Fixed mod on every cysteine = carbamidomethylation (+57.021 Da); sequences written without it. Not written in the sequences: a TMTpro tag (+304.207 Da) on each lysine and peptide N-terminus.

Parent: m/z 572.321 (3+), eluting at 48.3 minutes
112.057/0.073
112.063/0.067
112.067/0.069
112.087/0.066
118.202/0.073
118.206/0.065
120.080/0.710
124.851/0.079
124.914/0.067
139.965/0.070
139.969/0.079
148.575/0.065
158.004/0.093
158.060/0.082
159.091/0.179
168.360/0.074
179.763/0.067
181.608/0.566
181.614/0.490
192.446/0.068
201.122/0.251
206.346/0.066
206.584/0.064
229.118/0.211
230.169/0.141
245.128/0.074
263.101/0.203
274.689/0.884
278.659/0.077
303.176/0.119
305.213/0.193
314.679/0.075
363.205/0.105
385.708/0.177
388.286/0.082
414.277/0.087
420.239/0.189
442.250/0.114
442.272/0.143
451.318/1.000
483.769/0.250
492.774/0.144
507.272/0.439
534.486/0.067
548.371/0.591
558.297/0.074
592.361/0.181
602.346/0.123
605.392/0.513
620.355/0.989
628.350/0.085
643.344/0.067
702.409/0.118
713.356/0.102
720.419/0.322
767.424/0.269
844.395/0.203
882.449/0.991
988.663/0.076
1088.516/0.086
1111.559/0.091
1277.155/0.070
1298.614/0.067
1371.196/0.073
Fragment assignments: 451.32 is y1 | 882.45 is b5 | 620.36 is b3 | 274.69 is y2++ | 120.08 is immonium F | 548.37 is y2 | 605.39 is y3 | 507.27 is b2 | 720.42 is y4 | 767.42 is b4 | 201.12 is internal-SL | 229.12 is internal-DL | 263.10 is internal-FD | 305.21 is tag ion | 420.24 is b1 | 592.36 is a3 | 602.35 is b3-H2O | 702.41 is y4-H2O
Possible sequences:
* DSLFDLDGPK: 0.99
Mods: only the fixed ones
Theoretical neutral mass: 1713.9434 Da
Explained intensity: 61%
Bonds covered: 9 of 9
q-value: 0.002
Protein's organism: Homo sapiens
Neutral mass: 1713.941 Da

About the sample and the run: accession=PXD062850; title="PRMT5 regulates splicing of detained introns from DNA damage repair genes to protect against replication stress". Taxon: Homo sapiens. The study asks why Merkel cell carcinoma cells are sensitive to PRMT5 inhibition. Cells were treated with a PRMT5 inhibitor for 4, 8 or 12 days and profiled by multiplexed TMT proteomics, alongside CRISPR screening and transcriptome analysis of detained intron splicing. The sample: material: Merkel cell carcinoma cells. The enzyme used for digestion was trypsin. These are HCD spectra acquired on Orbitrap Eclipse.